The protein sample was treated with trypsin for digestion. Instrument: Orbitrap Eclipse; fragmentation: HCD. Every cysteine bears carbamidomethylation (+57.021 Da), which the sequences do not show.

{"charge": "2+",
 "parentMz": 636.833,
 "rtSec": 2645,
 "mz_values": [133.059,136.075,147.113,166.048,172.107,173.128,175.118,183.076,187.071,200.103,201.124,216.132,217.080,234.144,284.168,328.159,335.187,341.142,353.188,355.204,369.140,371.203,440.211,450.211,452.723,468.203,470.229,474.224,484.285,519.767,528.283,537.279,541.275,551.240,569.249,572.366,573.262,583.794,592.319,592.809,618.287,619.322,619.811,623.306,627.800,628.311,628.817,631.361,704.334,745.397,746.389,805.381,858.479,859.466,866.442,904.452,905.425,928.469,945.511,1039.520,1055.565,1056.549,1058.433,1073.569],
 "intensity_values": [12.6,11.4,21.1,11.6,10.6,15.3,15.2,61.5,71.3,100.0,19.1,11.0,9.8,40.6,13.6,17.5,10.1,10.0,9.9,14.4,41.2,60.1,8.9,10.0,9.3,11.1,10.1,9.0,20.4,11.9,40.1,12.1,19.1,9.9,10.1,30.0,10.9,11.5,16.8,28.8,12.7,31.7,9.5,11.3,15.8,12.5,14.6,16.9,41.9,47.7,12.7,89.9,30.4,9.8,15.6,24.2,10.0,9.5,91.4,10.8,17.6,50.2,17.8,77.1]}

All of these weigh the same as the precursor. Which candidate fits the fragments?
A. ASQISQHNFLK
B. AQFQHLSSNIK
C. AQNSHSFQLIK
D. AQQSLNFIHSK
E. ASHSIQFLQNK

Answer: D

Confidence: firm
Matched peaks:
y1	147.113
y2	234.144
y3	371.203
y4	484.285
y5	631.361
y6	745.397
y7	858.479
y8	945.511
y9	1073.569
b2	200.103
b3	328.159
b5	528.283
b9	1039.520
y2-H2O	216.132
y3-H2O	353.188
y9-H2O	1055.565
y9-NH3	1056.549
y10-H2O++	592.319
y10-NH3++	592.809
b2-NH3	183.076
a2	172.107
int SL-CO	173.128
int SL	201.124